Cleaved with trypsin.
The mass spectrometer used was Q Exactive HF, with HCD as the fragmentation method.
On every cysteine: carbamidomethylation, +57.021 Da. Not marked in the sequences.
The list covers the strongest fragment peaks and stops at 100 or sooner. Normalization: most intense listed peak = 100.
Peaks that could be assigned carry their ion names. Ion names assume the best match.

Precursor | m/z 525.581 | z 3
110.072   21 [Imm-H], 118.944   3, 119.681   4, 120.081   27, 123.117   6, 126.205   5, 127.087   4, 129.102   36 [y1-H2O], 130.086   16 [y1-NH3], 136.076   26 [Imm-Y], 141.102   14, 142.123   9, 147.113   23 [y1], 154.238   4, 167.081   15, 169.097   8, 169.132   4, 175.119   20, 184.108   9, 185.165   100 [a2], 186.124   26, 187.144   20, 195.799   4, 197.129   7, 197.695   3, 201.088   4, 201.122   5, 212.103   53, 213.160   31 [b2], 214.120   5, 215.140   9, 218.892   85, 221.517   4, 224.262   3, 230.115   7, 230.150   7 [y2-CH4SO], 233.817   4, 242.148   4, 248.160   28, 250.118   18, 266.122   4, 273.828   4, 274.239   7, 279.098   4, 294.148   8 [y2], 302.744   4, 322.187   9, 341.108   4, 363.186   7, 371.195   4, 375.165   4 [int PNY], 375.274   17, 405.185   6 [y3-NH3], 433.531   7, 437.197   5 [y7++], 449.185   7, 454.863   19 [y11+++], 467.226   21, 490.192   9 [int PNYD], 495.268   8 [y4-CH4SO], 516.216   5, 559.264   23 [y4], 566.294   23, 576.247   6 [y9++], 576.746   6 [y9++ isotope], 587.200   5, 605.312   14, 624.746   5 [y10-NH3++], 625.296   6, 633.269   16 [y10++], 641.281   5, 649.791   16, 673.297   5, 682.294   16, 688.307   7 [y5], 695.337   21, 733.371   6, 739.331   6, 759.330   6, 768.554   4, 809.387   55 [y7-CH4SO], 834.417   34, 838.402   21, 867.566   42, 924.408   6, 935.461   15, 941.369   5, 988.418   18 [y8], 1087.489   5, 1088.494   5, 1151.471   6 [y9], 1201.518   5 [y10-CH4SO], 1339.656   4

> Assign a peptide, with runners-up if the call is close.
1) LVPNYDNAEHQM[Oxidation]K, almost certain